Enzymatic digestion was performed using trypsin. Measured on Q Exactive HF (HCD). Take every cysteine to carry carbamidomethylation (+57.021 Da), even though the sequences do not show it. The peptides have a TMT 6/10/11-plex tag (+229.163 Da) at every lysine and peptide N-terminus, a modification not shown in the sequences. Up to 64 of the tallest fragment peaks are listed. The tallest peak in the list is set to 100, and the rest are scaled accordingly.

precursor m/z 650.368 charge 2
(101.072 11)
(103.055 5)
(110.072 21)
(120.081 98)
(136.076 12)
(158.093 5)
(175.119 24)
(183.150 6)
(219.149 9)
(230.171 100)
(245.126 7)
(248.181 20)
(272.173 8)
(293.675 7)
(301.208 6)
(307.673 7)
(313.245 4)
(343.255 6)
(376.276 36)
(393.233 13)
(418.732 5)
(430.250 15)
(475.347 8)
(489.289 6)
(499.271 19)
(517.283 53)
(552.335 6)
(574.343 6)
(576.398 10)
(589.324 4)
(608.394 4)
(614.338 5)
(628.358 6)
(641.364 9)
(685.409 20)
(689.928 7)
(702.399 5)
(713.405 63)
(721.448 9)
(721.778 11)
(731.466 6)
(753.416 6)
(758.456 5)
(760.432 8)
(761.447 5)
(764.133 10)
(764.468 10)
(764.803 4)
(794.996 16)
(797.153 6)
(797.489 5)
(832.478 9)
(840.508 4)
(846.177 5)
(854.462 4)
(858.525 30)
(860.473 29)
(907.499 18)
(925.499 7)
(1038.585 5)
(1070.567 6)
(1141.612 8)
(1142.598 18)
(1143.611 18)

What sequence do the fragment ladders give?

Precursor at m/z 650.368 and 2+, hence neutral mass 1298.721 Da.

y ladder from the C-terminus, baseline water + proton = 19.018:
y1 175.119: +156.101 = R
y(n) 760.432: +585.313 = residues not identified by this step
y(n) 907.499: +147.067 = F
Last y ion to MH+: 392.23 = Y with the terminal +229.16

b series, read from the N-terminus, starting from a proton (1.007):
b1 393.233: +392.226 = Y with the terminal +229.16
b(n) 753.416: +360.183 = residues not identified by this step
b(n) 854.462: +101.046 = T
b(n) 925.499: +71.037 = A
b(n) 1038.585: +113.086 = L/I
What is left from the last b ion to MH+ less water: 243.13 = a gap that may be R + S (this step gives no order)

Joining the ladders at b 753.416 and y 760.432: 213.11 = a gap that may be G + R, or N + V (this step gives no order)
Joining the ladders at b 1038.585 and y 175.119: 87.03 = S

The steps fix YF{213.11}TALSR, where a mass stands for residues that they leave open. Mass does not tell L from I, so L stands for either.

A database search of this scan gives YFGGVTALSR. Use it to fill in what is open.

213.11: GGV, 213.111 by calculation
The peptide's calculated mass is 1298.719 Da.

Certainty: 0.99
Annotated peaks: 120.081 [F immonium]; 136.076 [Y immonium]; 158.093 [y1-NH3]; 175.119 [y1]; 230.171 [cleaved tag]; 245.126 [y2-NH3]; 393.233 [b1]; 641.364 [precursor-H2O^2+]; 753.416 [b5]; 760.432 [y8]; 854.462 [b6]; 907.499 [y9]; 925.499 [b7]; 1038.585 [b8]